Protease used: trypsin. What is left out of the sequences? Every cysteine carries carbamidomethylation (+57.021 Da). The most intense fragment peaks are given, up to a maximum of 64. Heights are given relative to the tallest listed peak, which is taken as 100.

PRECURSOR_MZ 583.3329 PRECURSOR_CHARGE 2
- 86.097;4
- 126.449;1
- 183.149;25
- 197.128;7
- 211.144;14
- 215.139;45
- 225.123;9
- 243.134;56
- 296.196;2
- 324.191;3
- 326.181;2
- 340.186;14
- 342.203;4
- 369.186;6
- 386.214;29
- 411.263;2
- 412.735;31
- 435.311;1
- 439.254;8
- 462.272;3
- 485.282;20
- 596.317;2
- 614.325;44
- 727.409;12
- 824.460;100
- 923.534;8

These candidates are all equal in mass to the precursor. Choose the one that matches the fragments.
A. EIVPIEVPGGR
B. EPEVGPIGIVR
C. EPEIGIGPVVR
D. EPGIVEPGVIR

EIVPIEVPGGR, labeled A. Compare the matched b and y ions: 11 for A, 0 for B, 0 for C and 0 for D.

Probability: 0.99
Annotation: {"86.097": "immonium L/I", "183.149": "PI-CO internal", "197.128": "VP internal", "211.144": "PI internal", "215.139": "a2", "225.123": "b2-H2O", "243.134": "b2", "324.191": "b3-H2O", "340.186": "PIE internal", "342.203": "b3", "369.186": "y4-NH3", "386.214": "y4", "411.263": "a4", "412.735": "y8 2+", "439.254": "b4", "462.272": "y9 2+", "485.282": "y5", "596.317": "y6-H2O", "614.325": "y6", "727.409": "y7", "824.460": "y8", "923.534": "y9"}